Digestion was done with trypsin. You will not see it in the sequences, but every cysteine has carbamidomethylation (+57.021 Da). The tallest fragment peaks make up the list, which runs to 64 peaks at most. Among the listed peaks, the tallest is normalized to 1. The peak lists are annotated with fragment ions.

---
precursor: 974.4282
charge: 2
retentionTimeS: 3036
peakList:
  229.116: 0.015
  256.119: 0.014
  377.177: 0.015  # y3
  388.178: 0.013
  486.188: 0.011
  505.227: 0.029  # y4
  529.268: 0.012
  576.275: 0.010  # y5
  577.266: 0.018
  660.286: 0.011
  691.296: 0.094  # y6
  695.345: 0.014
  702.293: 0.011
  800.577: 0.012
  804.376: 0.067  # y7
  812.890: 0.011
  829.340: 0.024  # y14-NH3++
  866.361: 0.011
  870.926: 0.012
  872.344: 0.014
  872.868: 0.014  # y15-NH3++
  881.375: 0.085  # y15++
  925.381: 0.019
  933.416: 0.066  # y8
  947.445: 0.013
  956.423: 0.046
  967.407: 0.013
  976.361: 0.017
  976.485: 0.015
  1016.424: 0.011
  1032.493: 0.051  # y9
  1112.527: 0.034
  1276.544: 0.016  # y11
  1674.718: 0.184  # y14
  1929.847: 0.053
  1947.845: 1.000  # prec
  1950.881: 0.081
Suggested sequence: VSSPWDDEVELDAQDSR
Confidence: 0.99
PTMs: none | Formula: C81H122N22O34 | Backbone bonds with an ion: 10 of 16 | Measured neutral mass: 1946.842 Da